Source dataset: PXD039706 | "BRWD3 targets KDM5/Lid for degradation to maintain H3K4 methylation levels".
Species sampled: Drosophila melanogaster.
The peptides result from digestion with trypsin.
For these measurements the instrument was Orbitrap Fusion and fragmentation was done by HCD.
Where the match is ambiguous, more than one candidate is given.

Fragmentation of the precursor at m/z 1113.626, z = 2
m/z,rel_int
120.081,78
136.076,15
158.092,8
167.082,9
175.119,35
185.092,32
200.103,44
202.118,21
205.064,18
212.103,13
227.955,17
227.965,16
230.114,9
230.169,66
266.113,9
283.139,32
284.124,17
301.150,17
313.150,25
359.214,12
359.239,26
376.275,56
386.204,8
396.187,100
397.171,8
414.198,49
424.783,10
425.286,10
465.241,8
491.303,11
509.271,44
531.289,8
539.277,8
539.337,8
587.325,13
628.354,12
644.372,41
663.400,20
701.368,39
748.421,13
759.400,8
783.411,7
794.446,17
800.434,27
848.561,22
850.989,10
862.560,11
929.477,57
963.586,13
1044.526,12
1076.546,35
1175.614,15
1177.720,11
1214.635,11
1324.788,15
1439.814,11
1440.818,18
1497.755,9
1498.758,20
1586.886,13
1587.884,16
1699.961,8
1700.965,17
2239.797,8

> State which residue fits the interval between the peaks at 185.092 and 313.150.
gap=128.058; residue=glutamine (Q); residue mass=128.059

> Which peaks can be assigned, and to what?
y(1) 376.275; y(2) 491.303; y(3) 848.561; y(4) 963.586; y(6) 1177.720; y(7) 1324.788; y(8) 1439.814; y(9) 1586.886; y(10) 1699.961; b(2) 185.092; b(3) 313.150; b(4) 414.198; b(2)-H2O 167.082; b(4)-H2O 396.187; b(4)-NH3 397.171; b(5)-H2O 509.271; a(4) 386.204; int. AQT-H2O 283.139; int. AQT 301.150; immonium F 120.081; whole tag 230.169; y(8) isotope 1440.818; y(9) isotope 1587.884

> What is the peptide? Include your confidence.
[Acetyl]-AAQTILFDFTLDK[TMT6plex]DK[TMT6plex]
Estimated confidence: high

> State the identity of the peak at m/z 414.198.
Peak m/z 414.198 -> b(4): the first 4 residues (AAQT), charge 1+.

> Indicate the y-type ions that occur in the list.
y1, y2, y3, y4, y6, y7, y8, y9 and y10.

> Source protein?
Spermine synthase, isoform D (Sms, X2JGL7), residues 2 to 16.

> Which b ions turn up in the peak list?
b2, b3 and b4.